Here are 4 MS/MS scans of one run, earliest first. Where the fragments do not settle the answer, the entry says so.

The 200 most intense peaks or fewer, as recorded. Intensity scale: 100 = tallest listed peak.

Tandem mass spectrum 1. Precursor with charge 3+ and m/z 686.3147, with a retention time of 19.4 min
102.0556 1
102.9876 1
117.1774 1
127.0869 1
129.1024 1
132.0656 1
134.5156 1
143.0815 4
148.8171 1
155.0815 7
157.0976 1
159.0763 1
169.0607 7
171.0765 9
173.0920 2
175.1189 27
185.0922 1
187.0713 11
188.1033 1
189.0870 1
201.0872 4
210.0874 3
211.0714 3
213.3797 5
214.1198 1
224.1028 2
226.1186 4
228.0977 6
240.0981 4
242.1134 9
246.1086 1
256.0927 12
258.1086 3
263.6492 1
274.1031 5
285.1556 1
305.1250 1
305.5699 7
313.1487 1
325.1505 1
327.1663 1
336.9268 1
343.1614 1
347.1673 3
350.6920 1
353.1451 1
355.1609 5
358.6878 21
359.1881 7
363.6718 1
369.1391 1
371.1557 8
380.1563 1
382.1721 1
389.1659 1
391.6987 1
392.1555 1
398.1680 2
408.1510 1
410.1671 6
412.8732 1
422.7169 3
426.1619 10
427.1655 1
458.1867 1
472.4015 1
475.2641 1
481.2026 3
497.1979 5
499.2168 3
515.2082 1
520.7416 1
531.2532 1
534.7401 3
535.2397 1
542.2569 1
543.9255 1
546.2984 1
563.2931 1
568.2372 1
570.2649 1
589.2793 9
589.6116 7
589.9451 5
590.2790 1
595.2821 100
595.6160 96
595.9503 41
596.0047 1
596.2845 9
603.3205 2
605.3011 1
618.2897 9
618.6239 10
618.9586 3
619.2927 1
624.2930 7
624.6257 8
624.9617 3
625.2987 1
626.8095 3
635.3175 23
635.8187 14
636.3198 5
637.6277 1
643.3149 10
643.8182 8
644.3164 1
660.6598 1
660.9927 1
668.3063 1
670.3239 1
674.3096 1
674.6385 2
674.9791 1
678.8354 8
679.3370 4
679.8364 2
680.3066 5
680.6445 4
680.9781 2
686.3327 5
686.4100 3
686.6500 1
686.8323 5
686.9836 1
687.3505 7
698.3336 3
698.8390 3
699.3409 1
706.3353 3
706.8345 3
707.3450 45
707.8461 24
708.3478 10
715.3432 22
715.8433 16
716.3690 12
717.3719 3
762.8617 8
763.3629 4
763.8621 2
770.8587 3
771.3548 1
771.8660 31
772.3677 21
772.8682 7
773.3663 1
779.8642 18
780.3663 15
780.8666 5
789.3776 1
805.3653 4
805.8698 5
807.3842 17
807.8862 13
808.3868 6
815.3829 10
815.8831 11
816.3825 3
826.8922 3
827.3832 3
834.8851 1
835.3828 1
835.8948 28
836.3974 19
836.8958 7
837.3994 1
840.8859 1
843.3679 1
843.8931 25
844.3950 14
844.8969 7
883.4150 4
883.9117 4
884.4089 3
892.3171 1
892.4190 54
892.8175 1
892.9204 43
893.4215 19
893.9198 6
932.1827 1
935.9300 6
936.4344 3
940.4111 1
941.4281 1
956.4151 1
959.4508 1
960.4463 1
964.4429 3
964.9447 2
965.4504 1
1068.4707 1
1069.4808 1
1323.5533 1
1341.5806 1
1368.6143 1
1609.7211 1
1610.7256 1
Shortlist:
- EGSP(ox)GAEGSPGRDGAP(ox)GAKGDR [favoured, 70%]
Annotation:
a1	102.0556
int PG-CO	127.0869
int P(ox)G-CO	143.0815
int PG	155.0815
int SP-CO	157.0976
a2	159.0763
b2-H2O	169.0607
int P(ox)G	171.0765
int SP(ox)-CO	173.0920
y1	175.1189
int SP	185.0922
b2	187.0713
int SP(ox)	201.0872
int GSP(ox)-H2O	240.0981
int P(ox)GA	242.1134
a3	246.1086
b3-H2O	256.0927
int GSP(ox)	258.1086
b3	274.1031
int AP(ox)GA	313.1487
y3	347.1673
y7²⁺	358.6878
y7²⁺ iso1	359.1881
b4-H2O	369.1391
int P(ox)GAE	371.1557
y9²⁺	422.7169
b5-H2O	426.1619
b5-H2O iso1	427.1655
y4	475.2641
b6-H2O	497.1979
b6	515.2082
int P(ox)GAKGD	542.2569
y5	546.2984
y19³⁺	595.2821
y19³⁺ iso1	595.6160
y19³⁺ iso2	595.9503
y19³⁺ iso3	596.2845
y6	603.3205
y20³⁺	624.2930
y20³⁺ iso1	624.6257
y20³⁺ iso2	624.9617
y20³⁺ iso3	625.2987
y13-NH3²⁺	626.8095
y13²⁺	635.3175
y13²⁺ iso1	635.8187
y13²⁺ iso2	636.3198
y14-NH3²⁺	670.3239
y14²⁺	678.8354
y14²⁺ iso1	679.3370
y14²⁺ iso2	679.8364
p-H2O³⁺	680.3066
p-H2O³⁺ iso1	680.6445
p-H2O³⁺ iso2	680.9781
y15-H2O²⁺	698.3336
y15-H2O²⁺ iso1	698.8390
y15-H2O²⁺ iso2	699.3409
y15²⁺	707.3450
y15²⁺ iso1	707.8461
y15²⁺ iso2	708.3478
y7	716.3690
y7 iso1	717.3719
y16-H2O²⁺	762.8617
y16-H2O²⁺ iso1	763.3629
y16-H2O²⁺ iso2	763.8621
y16²⁺	771.8660
y16²⁺ iso1	772.3677
y16²⁺ iso2	772.8682
y16²⁺ iso3	773.3663
y17²⁺	807.3842
y17²⁺ iso1	807.8862
y17²⁺ iso2	808.3868
y18-H2O²⁺	826.8922
y18-NH3²⁺	827.3832
y18²⁺	835.8948
y18²⁺ iso1	836.3974
y18²⁺ iso2	836.8958
y18²⁺ iso3	837.3994
y19-H2O²⁺	883.4150
y19-H2O²⁺ iso1	883.9117
y19-H2O²⁺ iso2	884.4089
y19²⁺	892.4190
y19²⁺ iso1	892.9204
y19²⁺ iso2	893.4215
y19²⁺ iso3	893.9198
y20²⁺	935.9300
y20²⁺ iso1	936.4344
y10	959.4508
y10 iso1	960.4463
y21²⁺	964.4429
y21²⁺ iso1	964.9447
y21²⁺ iso2	965.4504
b15-H2O	1323.5533

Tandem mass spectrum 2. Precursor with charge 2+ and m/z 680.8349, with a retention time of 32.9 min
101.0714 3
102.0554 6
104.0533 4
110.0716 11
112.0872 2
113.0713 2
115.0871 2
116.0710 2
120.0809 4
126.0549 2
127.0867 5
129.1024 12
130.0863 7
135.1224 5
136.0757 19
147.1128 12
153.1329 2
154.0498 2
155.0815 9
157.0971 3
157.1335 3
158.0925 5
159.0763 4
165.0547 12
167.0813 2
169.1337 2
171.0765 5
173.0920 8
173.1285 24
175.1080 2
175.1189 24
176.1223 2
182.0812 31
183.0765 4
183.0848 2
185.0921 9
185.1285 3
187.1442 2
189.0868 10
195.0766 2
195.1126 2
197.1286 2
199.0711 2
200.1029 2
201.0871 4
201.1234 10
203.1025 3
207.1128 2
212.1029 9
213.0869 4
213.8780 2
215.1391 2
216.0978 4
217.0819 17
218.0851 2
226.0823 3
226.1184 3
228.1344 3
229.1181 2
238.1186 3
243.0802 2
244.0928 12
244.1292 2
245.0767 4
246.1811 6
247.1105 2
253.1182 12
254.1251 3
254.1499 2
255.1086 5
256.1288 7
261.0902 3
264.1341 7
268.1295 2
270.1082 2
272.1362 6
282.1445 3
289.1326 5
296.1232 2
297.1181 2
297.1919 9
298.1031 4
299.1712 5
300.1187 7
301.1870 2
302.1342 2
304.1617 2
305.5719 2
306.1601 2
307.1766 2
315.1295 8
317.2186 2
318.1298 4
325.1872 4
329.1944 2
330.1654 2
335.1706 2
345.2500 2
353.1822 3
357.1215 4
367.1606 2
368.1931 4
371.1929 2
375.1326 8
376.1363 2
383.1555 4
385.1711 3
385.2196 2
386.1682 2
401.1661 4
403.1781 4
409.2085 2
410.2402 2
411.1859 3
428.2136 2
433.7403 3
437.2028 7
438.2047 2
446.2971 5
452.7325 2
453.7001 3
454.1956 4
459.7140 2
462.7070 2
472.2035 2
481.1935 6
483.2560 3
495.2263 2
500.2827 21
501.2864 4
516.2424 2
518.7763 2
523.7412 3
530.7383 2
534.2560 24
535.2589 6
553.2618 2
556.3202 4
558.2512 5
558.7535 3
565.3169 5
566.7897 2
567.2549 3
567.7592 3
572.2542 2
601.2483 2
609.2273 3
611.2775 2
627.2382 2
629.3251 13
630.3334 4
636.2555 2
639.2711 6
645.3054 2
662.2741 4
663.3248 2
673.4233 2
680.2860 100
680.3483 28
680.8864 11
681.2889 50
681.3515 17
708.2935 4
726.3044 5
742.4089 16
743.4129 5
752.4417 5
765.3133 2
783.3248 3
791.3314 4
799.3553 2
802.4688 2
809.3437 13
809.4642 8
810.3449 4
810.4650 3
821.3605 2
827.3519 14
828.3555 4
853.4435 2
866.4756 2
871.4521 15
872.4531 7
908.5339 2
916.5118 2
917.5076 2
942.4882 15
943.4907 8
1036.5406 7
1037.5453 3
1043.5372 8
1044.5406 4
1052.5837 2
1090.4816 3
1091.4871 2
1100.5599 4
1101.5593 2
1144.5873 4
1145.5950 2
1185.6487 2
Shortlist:
- SETTAEIEPVER [secure, 99%]
Chemical formula: C56H93N15O24
Share of listed intensity explained: 20%
Annotation:
imm E	102.0554
imm R-NH3	112.0872
y1-NH3	158.0925
y1	175.1189
y1 iso1	176.1223
a2	189.0868
b2-H2O	199.0711
b2	217.0819
b2 iso1	218.0851
b3-H2O	300.1187
int TAE	302.1342
y2	304.1617
b3	318.1298
y3-H2O	385.2196
b4-H2O	401.1661
b5-H2O	472.2035
y4-NH3	483.2560
y4	500.2827
y4 iso1	501.2864
b6-H2O	601.2483
y5	629.3251
y5 iso1	630.3334
y6	742.4089
y6 iso1	743.4129
y7-H2O	853.4435
y7	871.4521
y7 iso1	872.4531
y8	942.4882
y8 iso1	943.4907
y9	1043.5372
y9 iso1	1044.5406
y10	1144.5873
y10 iso1	1145.5950

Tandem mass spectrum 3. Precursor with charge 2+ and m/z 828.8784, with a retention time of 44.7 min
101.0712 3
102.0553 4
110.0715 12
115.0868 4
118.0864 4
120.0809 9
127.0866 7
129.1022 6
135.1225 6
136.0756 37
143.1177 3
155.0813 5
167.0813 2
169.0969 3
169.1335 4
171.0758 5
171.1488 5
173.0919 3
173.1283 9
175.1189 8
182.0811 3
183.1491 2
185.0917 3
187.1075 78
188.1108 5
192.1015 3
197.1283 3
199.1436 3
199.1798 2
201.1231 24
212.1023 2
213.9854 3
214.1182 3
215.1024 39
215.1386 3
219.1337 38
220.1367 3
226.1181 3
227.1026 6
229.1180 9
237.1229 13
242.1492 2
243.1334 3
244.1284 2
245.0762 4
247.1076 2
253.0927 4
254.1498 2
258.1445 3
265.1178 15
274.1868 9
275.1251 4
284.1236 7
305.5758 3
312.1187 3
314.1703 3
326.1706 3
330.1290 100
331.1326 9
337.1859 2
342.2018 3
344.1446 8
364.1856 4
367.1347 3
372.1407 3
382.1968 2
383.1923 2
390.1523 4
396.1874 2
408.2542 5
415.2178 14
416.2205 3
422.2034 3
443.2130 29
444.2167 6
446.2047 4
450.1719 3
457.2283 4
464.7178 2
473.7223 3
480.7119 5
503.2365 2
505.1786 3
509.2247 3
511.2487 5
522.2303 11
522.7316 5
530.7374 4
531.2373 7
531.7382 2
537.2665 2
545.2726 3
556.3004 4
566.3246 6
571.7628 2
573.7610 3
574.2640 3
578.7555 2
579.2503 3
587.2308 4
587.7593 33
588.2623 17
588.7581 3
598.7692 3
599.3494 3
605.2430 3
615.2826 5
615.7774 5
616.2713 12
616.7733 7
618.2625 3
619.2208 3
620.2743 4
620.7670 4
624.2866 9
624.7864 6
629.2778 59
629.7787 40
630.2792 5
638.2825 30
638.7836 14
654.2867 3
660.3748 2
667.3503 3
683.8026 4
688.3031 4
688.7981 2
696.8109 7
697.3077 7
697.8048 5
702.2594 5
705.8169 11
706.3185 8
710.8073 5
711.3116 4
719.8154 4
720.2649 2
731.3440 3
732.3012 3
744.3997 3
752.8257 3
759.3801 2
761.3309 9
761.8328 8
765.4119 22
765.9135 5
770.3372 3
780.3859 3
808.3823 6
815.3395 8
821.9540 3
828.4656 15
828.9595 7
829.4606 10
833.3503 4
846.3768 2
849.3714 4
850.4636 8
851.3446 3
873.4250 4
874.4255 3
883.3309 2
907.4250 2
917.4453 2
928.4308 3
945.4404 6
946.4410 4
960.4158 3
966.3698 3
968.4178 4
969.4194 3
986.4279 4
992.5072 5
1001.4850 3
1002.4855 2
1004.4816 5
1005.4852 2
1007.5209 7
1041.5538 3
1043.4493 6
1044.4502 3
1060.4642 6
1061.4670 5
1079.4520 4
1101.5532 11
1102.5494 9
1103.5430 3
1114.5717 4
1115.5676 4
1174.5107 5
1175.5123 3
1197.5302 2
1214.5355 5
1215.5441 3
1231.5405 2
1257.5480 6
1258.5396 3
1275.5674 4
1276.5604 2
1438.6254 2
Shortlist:
- DVDIIDHHDNTYTV [secure, 99%]
Chemical formula: C71H105N19O27
Share of listed intensity explained: 57%
Annotation:
imm H	110.0715
y1	118.0864
imm Y	136.0756
a2	187.1075
a2 iso1	188.1108
y2-H2O	201.1231
b2	215.1024
y2	219.1337
y2 iso1	220.1367
int DI	229.1180
int TY-CO	237.1229
int TY-H2O	247.1076
int DH	253.0927
int TY	265.1178
int HH	275.1251
b3-H2O	312.1187
b3	330.1290
b3 iso1	331.1326
int DII	342.2018
y3-H2O	364.1856
int HDN	367.1347
y3	382.1968
int DHH	390.1523
a4	415.2178
a4 iso1	416.2205
b4	443.2130
b4 iso1	444.2167
int DIID	457.2283
int IDHH	503.2365
int DHHD	505.1786
b9²⁺	530.7374
b5	556.3004
b10-H2O²⁺	578.7555
b10-NH3²⁺	579.2503
b10²⁺	587.7593
b10²⁺ iso1	588.2623
y10-H2O²⁺	598.7692
b11-H2O²⁺	629.2778
b11-H2O²⁺ iso1	629.7787
b11-H2O²⁺ iso2	630.2792
b11²⁺	638.2825
b11²⁺ iso1	638.7836
b12-H2O²⁺	710.8073
b12-H2O²⁺ iso1	711.3116
b12²⁺	719.8154
b13-H2O²⁺	761.3309
b13-H2O²⁺ iso1	761.8328
b13²⁺	770.3372
a7	780.3859
b7	808.3823
y7	849.3714
a8	917.4453
b8	945.4404
b8 iso1	946.4410
y8-H2O	968.4178
y8-H2O iso1	969.4194
y8	986.4279
b9	1060.4642
b9 iso1	1061.4670
b10	1174.5107
b10 iso1	1175.5123
y10	1214.5355
y10 iso1	1215.5441
b11-H2O	1257.5480
b11	1275.5674
b11 iso1	1276.5604
b12	1438.6254

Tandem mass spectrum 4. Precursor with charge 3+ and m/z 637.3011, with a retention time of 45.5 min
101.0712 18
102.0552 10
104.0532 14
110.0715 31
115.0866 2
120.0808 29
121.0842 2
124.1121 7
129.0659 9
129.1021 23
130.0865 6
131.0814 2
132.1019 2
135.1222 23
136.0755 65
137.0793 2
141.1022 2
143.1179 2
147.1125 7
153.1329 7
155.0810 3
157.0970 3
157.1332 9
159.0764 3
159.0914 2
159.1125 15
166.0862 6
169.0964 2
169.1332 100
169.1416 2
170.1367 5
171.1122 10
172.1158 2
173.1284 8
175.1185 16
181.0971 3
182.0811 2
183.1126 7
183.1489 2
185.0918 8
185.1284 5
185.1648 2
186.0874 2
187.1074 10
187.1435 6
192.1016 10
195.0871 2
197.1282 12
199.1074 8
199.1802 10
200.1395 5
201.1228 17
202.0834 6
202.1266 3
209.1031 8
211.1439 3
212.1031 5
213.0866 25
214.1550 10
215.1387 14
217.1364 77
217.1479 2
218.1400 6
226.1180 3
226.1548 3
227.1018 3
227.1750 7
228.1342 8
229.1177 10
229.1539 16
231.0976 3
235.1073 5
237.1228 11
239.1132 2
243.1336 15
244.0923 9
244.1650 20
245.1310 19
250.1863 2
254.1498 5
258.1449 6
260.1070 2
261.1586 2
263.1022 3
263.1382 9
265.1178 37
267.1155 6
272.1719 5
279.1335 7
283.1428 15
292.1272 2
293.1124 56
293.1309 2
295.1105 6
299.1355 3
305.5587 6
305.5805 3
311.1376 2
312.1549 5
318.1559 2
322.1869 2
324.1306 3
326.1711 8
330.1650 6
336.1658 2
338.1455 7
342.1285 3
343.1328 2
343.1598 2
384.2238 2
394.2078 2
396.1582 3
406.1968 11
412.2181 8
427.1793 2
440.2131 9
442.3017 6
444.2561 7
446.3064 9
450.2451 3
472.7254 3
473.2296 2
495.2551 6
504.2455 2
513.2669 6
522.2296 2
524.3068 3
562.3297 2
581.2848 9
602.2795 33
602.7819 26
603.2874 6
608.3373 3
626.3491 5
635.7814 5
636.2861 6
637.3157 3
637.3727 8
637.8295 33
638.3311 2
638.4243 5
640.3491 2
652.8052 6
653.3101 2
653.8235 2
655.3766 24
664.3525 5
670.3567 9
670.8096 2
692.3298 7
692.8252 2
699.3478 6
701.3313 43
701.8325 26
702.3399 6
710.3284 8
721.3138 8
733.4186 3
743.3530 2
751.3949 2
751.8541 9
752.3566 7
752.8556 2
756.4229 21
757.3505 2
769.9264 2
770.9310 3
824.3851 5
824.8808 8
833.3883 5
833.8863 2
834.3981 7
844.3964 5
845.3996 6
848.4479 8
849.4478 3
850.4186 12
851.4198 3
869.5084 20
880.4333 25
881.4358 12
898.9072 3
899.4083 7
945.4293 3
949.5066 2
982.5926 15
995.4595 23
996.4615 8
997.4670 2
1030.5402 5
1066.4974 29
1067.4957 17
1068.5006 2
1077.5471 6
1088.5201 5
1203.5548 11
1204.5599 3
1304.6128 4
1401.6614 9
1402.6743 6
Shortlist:
- IMYTPTHADGLEMQFR [secure, 99%]
Chemical formula: C84H128N22O25S2
Share of listed intensity explained: 38%
Annotation:
imm Q	101.0712
imm E	102.0552
imm M	104.0532
imm H	110.0715
imm F	120.0808
imm F iso1	121.0842
imm Y	136.0755
imm Y iso1	137.0793
y1	175.1185
a2	217.1364
a2 iso1	218.1400
int ADG	244.0923
b2	245.1310
int PTH-H2O	318.1559
y2	322.1869
int HAD	324.1306
int PTH	336.1658
int MYT	396.1582
y3	450.2451
int PTHAD	522.2296
y4	581.2848
y10²⁺	602.2795
y10²⁺ iso1	602.7819
y10²⁺ iso2	603.2874
y11²⁺	652.8052
y11²⁺ iso1	653.3101
y12²⁺	701.3313
y12²⁺ iso1	701.8325
y12²⁺ iso2	702.3399
y5	710.3284
y13²⁺	751.8541
y13²⁺ iso1	752.3566
y13²⁺ iso2	752.8556
y14-H2O²⁺	824.3851
y14-NH3²⁺	824.8808
y14²⁺	833.3883
y14²⁺ iso1	833.8863
b7	844.3964
y7	880.4333
y7 iso1	881.4358
y15²⁺	898.9072
y8	995.4595
y8 iso1	996.4615
y8 iso2	997.4670
y9	1066.4974
y9 iso1	1067.4957
y9 iso2	1068.5006
y10	1203.5548
y10 iso1	1204.5599
y11	1304.6128
y12	1401.6614
y12 iso1	1402.6743

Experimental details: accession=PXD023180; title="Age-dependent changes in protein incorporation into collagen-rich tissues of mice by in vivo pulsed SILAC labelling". This one is from Mus musculus. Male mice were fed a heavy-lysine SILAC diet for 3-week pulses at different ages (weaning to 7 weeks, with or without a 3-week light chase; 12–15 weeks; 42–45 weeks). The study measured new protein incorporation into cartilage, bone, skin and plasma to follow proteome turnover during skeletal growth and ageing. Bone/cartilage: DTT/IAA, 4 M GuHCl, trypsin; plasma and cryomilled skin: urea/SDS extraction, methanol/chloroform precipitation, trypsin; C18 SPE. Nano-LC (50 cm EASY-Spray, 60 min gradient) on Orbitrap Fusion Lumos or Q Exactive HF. Recorded for this sample: treatment: pulsed SILAC heavy lysine diet. Peptides were produced with trypsin as the protease. MS2 fragmentation method: HCD.